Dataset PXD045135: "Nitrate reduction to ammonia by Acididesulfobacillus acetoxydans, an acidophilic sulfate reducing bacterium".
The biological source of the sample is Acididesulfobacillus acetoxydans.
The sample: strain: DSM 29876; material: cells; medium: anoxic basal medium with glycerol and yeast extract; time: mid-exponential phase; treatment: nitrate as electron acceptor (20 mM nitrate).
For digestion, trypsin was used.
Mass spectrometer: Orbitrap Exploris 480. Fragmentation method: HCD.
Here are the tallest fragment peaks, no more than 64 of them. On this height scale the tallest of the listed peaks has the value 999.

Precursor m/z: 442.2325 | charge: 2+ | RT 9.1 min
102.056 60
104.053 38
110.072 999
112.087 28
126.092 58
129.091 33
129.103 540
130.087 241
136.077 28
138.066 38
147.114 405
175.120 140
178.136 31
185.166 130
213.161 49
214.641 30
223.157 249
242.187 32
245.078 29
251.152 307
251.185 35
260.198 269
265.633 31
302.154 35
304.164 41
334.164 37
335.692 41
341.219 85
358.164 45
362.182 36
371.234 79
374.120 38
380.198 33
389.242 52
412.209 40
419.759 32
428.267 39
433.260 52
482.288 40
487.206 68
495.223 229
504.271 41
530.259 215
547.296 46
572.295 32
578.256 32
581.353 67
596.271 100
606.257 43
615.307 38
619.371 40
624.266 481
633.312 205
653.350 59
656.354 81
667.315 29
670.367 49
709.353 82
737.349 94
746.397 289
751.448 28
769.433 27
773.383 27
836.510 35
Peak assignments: 147.11 y1 +K, 260.20 y2 +L, 389.24 y3 +E, 504.27 y4 +D, 633.31 y5 +E, 746.40 y6 +L, 251.15 b2 +HL, 380.20 b3 +E, 495.22 b4 +D, 624.27 b5 +E, 737.35 b6 +L, 129.10 y1-H2O, 130.09 y1-NH3, 242.19 y2-H2O, 371.23 y3-H2O, 615.31 y5-H2O, 362.18 b3-H2O, 606.26 b5-H2O, 223.16 a2, 596.27 a5, 709.35 a6, 245.08 internal ED, 358.16 internal LED, 374.12 internal EDE, 487.21 internal LEDE, 102.06 imm. E, 110.07 imm. H
Best hit: HLEDELK [99%]
Modified residues: none
Formula: C38H62N10O14
Error: +6.5 ppm
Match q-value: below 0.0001
Species: Acididesulfobacillus acetoxydans
Residues the ladder does not order: none